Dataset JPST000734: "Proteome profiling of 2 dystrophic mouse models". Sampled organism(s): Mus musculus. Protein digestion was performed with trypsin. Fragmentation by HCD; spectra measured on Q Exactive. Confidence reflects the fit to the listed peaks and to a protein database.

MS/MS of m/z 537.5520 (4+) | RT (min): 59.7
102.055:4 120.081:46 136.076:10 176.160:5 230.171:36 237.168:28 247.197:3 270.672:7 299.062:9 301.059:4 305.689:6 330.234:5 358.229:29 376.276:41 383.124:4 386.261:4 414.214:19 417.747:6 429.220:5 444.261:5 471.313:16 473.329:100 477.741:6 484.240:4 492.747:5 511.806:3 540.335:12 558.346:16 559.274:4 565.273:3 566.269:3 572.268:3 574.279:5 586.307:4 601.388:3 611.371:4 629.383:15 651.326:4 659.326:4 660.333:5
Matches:
- [+229.1629]-QLSAFGEYVAEILPK[+229.1629] with an aluminium ion in place of three protons (+23.958 Da) (unlocalised), probability 0.90
Protein: NADH dehydrogenase [ubiquinone] iron-sulfur protein 3, mitochondrial (Ndufs3, Q9DCT2) | Position in protein: 56-70
Peak annotations:
  376.276 y1
  473.329 y2
  237.168 y2(2+)
  511.806 y7(2+)
  358.229 b1
  471.313 b2
  558.346 b3
  629.383 b4
  417.747 y5-18(2+)
  540.335 b3-18
  611.371 b4-18
  330.234 a1
  601.388 a4
  102.055 imm. E
  120.081 imm. F
  136.076 imm. Y
  230.171 intact tag